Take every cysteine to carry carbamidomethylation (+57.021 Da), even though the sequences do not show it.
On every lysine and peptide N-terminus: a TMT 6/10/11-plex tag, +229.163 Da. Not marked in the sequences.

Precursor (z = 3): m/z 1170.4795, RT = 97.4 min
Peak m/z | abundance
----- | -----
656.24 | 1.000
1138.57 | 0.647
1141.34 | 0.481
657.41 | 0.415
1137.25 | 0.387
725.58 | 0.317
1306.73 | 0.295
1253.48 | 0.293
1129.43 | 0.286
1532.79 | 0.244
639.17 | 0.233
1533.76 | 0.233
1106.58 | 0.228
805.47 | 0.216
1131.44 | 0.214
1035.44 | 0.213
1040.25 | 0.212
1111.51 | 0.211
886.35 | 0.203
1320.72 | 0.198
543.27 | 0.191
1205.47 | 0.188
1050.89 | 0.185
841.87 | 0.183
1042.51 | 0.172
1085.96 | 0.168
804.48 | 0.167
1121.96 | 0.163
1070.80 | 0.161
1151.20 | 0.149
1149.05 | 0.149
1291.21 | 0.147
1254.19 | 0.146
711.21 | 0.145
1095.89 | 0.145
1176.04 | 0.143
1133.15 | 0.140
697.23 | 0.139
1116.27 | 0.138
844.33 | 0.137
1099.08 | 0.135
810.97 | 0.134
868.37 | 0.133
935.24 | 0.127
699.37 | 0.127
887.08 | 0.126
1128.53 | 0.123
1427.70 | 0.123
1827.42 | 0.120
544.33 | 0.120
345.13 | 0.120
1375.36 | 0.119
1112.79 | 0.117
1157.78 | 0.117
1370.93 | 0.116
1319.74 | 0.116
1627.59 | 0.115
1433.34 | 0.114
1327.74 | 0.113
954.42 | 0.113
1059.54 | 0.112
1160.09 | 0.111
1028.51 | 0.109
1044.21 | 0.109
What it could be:
1) CFCPSGWEGELCDTNPNDCLPDPCHSR, probability 0.90
Modified residues: only the fixed ones; Error: -1.0 ppm; Explained intensity: 29%; Bonds covered: 7 of 26; From protein: Protein jagged-2 (JAG2, Q9Y219); Residues: 660-686; Species: Homo sapiens; Observed mass: 3508.417 Da; Order not shown by the fragments: C1-C3, P4-E8, G9-D13, T14-P16, N17-D18, C19-L20, P21-D22, P23-R27
Fragment ions: 639.17 -> y5-NH3+, 656.24 -> y5+, 657.41 -> y5+ isotope, 697.23 -> b3+, 841.87 -> y14++, 868.37 -> y7+, 1070.80 -> b16++, 1129.43 -> y19++, 1141.34 -> y9+, 1176.04 -> b18-H2O++, 1253.48 -> b8+, 1427.70 -> b22++

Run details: Species sampled: Homo sapiens. Recorded for this sample: fraction: 17. Protease for the digest: trypsin. These are CID spectra acquired on Orbitrap Fusion Lumos. Fragments were measured at unit resolution, so match them within 0.5 m/z.